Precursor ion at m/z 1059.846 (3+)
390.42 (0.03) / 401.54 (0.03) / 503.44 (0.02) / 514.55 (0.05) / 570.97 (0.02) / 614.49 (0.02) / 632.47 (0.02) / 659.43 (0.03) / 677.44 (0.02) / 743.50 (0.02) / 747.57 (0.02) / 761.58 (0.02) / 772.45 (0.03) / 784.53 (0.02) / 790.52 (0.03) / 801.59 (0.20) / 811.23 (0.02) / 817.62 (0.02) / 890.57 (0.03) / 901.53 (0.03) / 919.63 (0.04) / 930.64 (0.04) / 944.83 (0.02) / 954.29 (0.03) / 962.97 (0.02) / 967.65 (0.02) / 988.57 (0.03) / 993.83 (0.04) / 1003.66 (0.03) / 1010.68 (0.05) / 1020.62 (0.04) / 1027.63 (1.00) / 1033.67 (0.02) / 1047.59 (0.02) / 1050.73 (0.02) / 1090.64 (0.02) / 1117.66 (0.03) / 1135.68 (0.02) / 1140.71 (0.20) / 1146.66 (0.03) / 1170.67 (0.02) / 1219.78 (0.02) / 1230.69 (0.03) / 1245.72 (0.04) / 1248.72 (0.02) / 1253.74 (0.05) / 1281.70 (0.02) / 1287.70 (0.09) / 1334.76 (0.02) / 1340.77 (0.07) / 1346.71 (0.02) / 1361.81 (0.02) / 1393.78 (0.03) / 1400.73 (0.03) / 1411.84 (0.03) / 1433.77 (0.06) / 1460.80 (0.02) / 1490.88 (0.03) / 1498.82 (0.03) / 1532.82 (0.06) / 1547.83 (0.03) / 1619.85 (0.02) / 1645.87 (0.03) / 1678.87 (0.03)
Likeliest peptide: GETPYEIEN[Deamidated]GDKVVFSASIIPEPTNEGQR - 55%; other - 45%
Measured neutral mass: 3176.516 Da
Matched peaks:
- 1027.63: y9
- 801.59: y7
- 1140.71: y10
- 1287.70: b24^2+
- 1340.77: y12
- 1433.77: b13
- 1532.82: b14
- 1253.74: y11
- 930.64: y8
- 790.52: b7
- 1498.82: y14
- 659.43: b6-H2O
- 1393.78: y13-H2O
- 901.53: b8-H2O
- 1645.87: y15
- 772.45: b7-H2O
- 1411.84: y13
- 677.44: b6
- 570.97: y10^2+
- 1334.76: b12
- 784.53: y7-NH3

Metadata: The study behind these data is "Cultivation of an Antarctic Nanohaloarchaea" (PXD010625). Cleaved with trypsin. Instrument = Orbitrap Fusion Lumos. Expect fragment mass errors of up to 0.5 m/z.